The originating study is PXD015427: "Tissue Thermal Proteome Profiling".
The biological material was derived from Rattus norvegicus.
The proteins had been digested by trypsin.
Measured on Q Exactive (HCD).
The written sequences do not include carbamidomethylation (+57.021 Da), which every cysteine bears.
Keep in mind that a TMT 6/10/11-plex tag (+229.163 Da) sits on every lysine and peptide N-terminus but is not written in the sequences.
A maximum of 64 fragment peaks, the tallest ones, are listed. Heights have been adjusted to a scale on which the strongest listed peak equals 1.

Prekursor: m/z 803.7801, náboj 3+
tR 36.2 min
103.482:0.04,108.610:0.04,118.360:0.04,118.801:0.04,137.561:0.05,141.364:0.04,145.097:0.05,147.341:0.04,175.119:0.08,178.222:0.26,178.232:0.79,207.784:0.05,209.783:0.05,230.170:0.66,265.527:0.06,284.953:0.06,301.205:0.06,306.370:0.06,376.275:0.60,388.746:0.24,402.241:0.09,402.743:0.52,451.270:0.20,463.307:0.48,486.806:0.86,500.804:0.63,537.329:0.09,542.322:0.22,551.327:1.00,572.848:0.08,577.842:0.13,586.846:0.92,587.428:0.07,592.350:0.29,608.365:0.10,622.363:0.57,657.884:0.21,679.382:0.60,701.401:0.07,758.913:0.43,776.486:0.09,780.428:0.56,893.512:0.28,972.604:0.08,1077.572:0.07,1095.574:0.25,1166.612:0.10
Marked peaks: 376.275 y1 +K, 463.307 y2 +S, 592.350 y3 +E, 679.382 y4 +S, 780.428 y5 +T, 893.512 y6 +L, 1095.574 y8 +SD, 1166.612 y9 +A, 587.428 b1 +K, 402.743 b3 2+ +GC, 451.270 b4 2+ +P, 500.804 b5 2+ +V, 551.327 b6 2+ +T, 586.846 b7 2+ +A, 622.363 b8 2+ +A, 657.884 b9 2+ +A, 701.401 b10 2+ +S, 758.913 b11 2+ +D, 1077.572 y8-H2O, 542.322 b6-H2O 2+, 577.842 b7-H2O 2+, 776.486 a3, 230.170 cleaved tag
Leading candidate: KGCPVTAAASDLTSESK (0.99)
Modified residues: only the fixed ones | Theoretical neutral mass: 2408.3190 Da | Error: -0.2 ppm | Intensity explained: 73% | Backbone bonds with an ion: 15 of 16 | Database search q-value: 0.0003 | Protein's organism: Rattus norvegicus | Observed mass: 2408.318 Da | Order taken from the database: G2-C3